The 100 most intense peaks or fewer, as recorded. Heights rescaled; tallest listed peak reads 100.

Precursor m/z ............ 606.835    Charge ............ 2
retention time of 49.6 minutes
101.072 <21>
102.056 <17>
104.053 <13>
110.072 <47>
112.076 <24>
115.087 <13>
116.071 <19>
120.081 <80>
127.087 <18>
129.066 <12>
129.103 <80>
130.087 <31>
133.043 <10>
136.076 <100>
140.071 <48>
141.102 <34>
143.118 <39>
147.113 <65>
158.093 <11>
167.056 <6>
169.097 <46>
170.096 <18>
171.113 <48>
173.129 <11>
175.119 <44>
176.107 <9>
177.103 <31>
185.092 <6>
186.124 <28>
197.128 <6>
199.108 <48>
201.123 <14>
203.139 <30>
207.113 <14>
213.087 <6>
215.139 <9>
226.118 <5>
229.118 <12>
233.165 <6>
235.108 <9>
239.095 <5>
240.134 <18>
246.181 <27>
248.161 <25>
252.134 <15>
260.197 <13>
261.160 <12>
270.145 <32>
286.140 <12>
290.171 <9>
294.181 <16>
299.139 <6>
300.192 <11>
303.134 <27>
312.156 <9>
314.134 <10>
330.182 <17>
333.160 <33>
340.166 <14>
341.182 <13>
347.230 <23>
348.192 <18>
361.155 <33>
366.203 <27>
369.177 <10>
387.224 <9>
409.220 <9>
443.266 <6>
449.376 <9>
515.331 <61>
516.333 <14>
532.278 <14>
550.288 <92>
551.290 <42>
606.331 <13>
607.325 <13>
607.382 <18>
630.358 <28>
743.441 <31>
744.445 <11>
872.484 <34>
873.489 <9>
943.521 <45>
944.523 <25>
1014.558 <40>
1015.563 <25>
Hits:
1. TPAAELDGLVAR: 99%
Modifications: none | Monoisotopic mass: 1211.6510 Da | Cleavages seen: 7 of 11 | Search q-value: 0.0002 | From protein: 2'-5'-oligoadenylate synthase 3 (OAS3, A0A3Q2HTX9) | Measured neutral mass: 1211.655 Da | Stretches of unproven order: T1-P2, G8-A11
Annotation:
y5+	515.331
b2+	199.108
a2+	171.113
y9+	943.521
y1+	175.119
y10+	1014.558
y8+	872.484
b3+	270.145
y7+	743.441
y6+	630.358
y9+ M+1	944.523
y10+ M+1	1015.563
internal PAA	240.134
E immonium	102.056
b3-H2O+	252.134
y5+ M+1	516.333
b4+	341.182
internal LDG	286.140
y7+ M+1	744.445
y1-NH3+	158.093
internal PAAE	369.177
y8+ M+1	873.489

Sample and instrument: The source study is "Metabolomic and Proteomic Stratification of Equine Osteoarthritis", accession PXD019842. Species of origin: Equus caballus. Cleavage enzyme: trypsin. The measurements were made on Q Exactive.